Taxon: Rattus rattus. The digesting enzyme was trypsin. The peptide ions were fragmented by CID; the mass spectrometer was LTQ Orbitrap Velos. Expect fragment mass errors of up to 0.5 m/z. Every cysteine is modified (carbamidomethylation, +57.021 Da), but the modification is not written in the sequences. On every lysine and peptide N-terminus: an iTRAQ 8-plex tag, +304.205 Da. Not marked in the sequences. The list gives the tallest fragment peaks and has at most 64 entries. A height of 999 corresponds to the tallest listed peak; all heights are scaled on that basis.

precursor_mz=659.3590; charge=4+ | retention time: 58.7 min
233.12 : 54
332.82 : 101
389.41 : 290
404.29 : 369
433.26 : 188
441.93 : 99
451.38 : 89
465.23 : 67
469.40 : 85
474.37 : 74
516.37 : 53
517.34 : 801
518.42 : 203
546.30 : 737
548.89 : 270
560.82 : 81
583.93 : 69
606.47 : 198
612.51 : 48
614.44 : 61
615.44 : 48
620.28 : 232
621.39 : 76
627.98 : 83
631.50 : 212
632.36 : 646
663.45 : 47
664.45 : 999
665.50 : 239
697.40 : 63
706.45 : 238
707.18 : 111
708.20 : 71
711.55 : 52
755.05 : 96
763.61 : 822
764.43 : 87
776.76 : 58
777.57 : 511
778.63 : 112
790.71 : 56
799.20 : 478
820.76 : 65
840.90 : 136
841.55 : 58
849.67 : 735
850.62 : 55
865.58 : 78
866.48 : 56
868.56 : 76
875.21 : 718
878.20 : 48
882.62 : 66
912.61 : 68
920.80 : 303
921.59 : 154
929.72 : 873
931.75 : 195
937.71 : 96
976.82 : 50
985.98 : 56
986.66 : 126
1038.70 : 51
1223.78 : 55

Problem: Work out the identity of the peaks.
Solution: 882.62 is y7 | 441.93 is y7++ | 548.89 is y9++ +TI | 606.47 is y10++ +D | 706.45 is y12++ +VT | 763.61 is y13++ +N | 799.20 is y14++ +A | 849.67 is y15++ +T | 929.72 is y16++ +C | 620.28 is y16+++ | 985.98 is y17++ +I | 404.29 is b1 +V | 517.34 is b2 +L | 664.45 is b3 +F | 777.57 is b4 +I | 389.41 is b4++ | 937.71 is b5 +C | 469.40 is b5++ | 1223.78 is b8 +TAN | 697.40 is y12-H2O++ | 840.90 is y15-NH3++ or y15-H2O++ | 518.42 is b2 M+1 | 665.50 is b3 M+1 | 778.63 is b4 M+1

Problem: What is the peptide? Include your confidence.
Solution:
#1 VLFICTANVTDTIPEPLRDR (prob. 0.99)